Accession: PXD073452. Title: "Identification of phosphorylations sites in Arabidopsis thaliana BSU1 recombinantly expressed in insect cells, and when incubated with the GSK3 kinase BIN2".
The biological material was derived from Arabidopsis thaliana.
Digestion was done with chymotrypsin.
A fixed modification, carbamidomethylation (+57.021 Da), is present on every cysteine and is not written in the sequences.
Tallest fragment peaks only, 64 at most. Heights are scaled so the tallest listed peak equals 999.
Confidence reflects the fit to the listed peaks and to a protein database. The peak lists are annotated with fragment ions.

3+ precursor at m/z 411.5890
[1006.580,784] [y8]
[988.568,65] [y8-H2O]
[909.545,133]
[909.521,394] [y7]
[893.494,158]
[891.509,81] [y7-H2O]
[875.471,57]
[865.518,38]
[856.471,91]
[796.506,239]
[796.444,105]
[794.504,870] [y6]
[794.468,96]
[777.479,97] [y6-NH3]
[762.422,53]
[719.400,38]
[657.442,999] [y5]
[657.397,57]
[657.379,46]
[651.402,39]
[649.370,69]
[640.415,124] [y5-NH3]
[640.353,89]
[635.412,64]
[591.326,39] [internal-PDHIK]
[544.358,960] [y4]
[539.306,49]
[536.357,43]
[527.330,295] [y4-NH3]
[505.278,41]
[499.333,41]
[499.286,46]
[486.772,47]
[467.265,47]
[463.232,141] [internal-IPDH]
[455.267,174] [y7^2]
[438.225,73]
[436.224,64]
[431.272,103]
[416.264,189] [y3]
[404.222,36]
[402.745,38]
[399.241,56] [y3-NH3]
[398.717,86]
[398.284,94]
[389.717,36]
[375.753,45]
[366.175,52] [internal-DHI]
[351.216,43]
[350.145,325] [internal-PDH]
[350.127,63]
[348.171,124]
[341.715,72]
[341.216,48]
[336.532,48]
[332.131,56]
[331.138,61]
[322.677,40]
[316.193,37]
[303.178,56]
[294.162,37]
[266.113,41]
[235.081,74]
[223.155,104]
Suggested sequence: LIPDHIKRQL, 99%
Modifications: none; Elemental formula: C56H97N17O14; Monoisotopic mass: 1231.7401 Da; Mass error: +4.1 ppm; Share of listed intensity explained: 64%; Cleavages seen: 6 of 9; Termini: one end was not made by the enzyme